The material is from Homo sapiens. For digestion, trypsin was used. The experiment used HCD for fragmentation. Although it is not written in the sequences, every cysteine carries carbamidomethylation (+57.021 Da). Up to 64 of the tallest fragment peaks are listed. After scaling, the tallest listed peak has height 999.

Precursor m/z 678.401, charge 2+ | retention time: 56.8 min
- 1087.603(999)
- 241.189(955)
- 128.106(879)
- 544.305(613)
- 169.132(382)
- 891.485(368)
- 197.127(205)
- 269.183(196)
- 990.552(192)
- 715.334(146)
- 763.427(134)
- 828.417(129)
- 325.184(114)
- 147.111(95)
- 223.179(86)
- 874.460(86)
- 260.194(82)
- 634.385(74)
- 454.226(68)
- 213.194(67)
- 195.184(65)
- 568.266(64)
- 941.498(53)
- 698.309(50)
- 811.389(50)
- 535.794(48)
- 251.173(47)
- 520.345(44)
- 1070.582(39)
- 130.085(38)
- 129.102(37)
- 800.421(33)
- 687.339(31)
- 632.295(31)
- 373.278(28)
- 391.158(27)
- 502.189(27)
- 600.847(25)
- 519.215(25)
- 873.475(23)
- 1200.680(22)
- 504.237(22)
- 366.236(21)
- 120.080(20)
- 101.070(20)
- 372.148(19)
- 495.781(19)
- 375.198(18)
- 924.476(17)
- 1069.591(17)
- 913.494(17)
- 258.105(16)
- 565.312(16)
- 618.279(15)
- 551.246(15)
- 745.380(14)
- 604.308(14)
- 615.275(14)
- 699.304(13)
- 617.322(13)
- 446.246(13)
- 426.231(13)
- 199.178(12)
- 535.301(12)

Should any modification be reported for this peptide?
Yes. What should be reported: acetylation on the N-terminus.

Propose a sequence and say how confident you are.
[Acetyl]-LLPVQENFLLK
Certainty: confident

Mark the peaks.
101.07 = Q immonium; 120.08 = F immonium; 128.11 = a1; 129.10 = y1-H2O; 130.09 = y1-NH3; 147.11 = y1; 169.13 = internal-PV-CO; 197.13 = internal-PV; 241.19 = a2; 251.17 = b2-H2O; 258.11 = internal-QE; 260.19 = y2; 269.18 = b2; 325.18 = internal-PVQ; 366.24 = b3; 372.15 = internal-QEN; 373.28 = y3; 375.20 = internal-NFL; 391.16 = internal-ENF; 446.25 = y7++; 454.23 = internal-PVQE; 495.78 = y8++; 504.24 = internal-ENFL; 519.22 = internal-QENF; 520.35 = y4; 535.30 = y9-H2O++; 535.79 = y9-NH3++; 544.31 = y9++; 568.27 = internal-PVQEN; 600.85 = y10++; 634.39 = y5; 715.33 = internal-PVQENF; 763.43 = y6; 873.48 = y7-H2O; 874.46 = y7-NH3; 891.49 = y7; 990.55 = y8; 1069.59 = y9-H2O; 1070.58 = y9-NH3; 1087.60 = y9; 1200.68 = y10